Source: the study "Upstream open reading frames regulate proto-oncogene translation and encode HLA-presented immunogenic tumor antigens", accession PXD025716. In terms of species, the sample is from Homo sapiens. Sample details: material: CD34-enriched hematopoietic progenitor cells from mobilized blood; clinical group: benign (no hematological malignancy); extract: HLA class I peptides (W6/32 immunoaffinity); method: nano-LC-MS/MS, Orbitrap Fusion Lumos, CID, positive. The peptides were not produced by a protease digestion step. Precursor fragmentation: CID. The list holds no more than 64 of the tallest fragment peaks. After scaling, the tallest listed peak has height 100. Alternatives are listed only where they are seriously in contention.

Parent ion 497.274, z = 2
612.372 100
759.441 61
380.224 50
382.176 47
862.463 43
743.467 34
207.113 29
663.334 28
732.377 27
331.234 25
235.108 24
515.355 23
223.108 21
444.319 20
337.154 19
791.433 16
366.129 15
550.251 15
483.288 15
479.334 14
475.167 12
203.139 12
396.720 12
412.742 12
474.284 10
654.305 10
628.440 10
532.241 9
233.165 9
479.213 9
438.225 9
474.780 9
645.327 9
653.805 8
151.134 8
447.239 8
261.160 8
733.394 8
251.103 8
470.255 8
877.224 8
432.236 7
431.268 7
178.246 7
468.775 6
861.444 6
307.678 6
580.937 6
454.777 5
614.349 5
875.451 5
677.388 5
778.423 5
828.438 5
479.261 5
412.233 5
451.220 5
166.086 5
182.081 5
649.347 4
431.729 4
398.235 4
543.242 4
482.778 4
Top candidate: SFFPKSPAL
Probability correct: 98%
Mods: none; Molecular formula: C49H72N10O12; Theoretical neutral mass: 992.5331 Da; Share of listed intensity explained: 35%; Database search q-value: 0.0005; Source protein: DNA mismatch repair protein Msh6 (MSH6, P52701); Organism: Homo sapiens; Order not fixed by the main ion series: S1-F2, P4-P7
Assigned peaks: y2 203.139, y6 612.372, y7 759.441, y7^2 380.224, b2 235.108, b3 382.176, b8^2 431.729, a2 207.113